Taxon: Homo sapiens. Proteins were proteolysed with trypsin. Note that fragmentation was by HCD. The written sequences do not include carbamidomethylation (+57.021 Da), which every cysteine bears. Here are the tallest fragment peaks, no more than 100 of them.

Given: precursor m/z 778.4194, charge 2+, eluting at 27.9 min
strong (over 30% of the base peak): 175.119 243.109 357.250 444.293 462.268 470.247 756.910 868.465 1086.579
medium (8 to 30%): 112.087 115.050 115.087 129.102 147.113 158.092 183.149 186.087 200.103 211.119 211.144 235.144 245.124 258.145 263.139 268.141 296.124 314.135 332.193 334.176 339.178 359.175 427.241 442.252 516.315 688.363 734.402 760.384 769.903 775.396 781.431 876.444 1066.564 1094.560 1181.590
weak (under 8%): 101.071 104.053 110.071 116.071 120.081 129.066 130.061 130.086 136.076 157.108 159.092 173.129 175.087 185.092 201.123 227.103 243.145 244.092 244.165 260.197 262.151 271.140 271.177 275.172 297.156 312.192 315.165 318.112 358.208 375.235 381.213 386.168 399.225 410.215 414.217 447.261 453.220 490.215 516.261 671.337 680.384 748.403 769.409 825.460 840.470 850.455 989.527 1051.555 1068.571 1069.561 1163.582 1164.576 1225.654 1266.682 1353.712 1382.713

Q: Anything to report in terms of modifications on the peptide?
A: Yes, the following: carbamylation on the N-terminus.

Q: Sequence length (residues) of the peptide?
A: Number of residues: 15.

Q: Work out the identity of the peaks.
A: 101.071 int(AG-CO), 112.087 immonium R-NH3, 115.050 b1, 129.066 int(AG), 157.108 y1-H2O, 158.092 a2, 173.129 int(SL-CO), 175.119 y1, 183.149 int(PL-CO), 185.092 int(SP), 186.087 b2, 200.103 int(AGA), 201.123 int(SL), 211.144 int(PL), 227.103 int(PE), 243.109 b3, 245.124 y2-NH3, 262.151 y2, 296.124 int(SPE-H2O), 312.192 int(PLT), 314.135 int(SPE), 358.208 y3-NH3, 375.235 y3, 399.225 int(PLTS), 442.252 a5, 453.220 b5-NH3, 462.268 y4, 470.247 b5, 671.337 y6-NH3, 680.384 b7, 688.363 y6, 769.409 p-H2O^2+, 769.903 p-NH3^2+, 775.396 y7, 781.431 b8, 840.470 a9, 850.455 b9-H2O, 868.465 b9, 876.444 y8, 989.527 y9, 1066.564 a11, 1068.571 y10-H2O, 1069.561 y10-NH3, 1086.579 y10, 1094.560 b11, 1163.582 b12-H2O, 1164.576 b12-NH3, 1181.590 b12, 1225.654 y11-NH3, 1353.712 y13-NH3

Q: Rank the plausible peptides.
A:
1. [Carbamyl]-AAGARPLTSPESLSR	high, 99%

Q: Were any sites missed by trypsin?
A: None.

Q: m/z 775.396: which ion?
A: The ion observed at m/z 775.396 is y7. It represents the last 7 residues (SPESLSR), charge 1+.

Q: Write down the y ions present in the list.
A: y1, y2, y3, y4, y6, y7, y8, y9 and y10.